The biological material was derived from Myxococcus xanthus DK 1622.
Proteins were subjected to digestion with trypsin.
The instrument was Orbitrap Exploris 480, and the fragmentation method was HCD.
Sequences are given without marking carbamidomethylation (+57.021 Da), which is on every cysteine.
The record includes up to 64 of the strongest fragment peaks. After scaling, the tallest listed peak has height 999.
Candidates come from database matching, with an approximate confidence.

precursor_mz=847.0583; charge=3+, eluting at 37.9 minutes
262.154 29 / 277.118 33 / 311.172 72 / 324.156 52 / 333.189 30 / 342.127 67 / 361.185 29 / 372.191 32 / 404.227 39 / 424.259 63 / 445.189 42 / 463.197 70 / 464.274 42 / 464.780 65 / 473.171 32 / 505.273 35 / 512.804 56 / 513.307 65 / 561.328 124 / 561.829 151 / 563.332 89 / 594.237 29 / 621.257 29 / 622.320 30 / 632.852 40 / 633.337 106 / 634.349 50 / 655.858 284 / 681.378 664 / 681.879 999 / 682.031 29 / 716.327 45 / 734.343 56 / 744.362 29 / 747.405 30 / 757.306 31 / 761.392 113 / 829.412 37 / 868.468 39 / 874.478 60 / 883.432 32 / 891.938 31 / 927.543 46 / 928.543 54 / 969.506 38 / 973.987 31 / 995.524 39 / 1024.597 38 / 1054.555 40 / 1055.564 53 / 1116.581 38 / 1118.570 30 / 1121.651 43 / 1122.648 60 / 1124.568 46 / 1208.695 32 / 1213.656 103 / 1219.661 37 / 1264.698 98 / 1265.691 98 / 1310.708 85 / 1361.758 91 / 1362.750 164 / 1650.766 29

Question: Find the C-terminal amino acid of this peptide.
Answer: Arginine, symbol R.

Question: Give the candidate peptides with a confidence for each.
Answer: EFWMYPEDMPPELLQQTAASR [almost certain]

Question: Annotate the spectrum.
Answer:
y2 262.154
y3 333.189
y4 404.227
y5 505.273
y6 633.337
y7 761.392
y8 874.478
y11 1213.656
y12 1310.708
y12 2+ 655.858
y16 2+ 891.938
b2 277.118
b3 463.197
b4 594.237
b5 757.306
y7-NH3 744.362
y7-H2O 2+ 372.191
y16-NH3 2+ 883.432
b3-H2O 445.189
internal PPE 324.156
internal PED 342.127
internal PEDM 473.171